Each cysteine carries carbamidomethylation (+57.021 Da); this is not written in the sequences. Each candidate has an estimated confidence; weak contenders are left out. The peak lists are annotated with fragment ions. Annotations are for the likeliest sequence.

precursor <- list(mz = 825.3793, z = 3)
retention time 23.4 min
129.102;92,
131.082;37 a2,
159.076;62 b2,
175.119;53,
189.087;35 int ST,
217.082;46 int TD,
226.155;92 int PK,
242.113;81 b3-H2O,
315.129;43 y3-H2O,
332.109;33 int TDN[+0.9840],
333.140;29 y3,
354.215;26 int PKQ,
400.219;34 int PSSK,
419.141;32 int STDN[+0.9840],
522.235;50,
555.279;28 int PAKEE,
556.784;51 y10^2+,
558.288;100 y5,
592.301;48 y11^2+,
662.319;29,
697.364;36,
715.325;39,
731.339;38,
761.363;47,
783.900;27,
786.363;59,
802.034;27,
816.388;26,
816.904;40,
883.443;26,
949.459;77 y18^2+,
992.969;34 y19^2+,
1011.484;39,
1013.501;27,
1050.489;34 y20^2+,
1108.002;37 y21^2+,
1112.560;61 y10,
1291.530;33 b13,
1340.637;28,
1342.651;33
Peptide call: ASTDN[+0.9840]SPSSKAEDAPAKEEPKQAD
Confidence: probable, 90%
Modified residues: deamidation on N5 | Formula: C100H160N28O45 | Theoretical neutral mass: 2473.1092 Da | Intensity explained: 59% | Source protein: Neuromodulin (GAP43, P17677) | Location: 146-169 | Observed mass: 2473.116 Da | Residues whose order the peaks leave open: A1-S2, P7-D13, P15-E19, P20-K21, Q22-D24

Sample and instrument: This one is from Homo sapiens. Peptides were fragmented with HCD.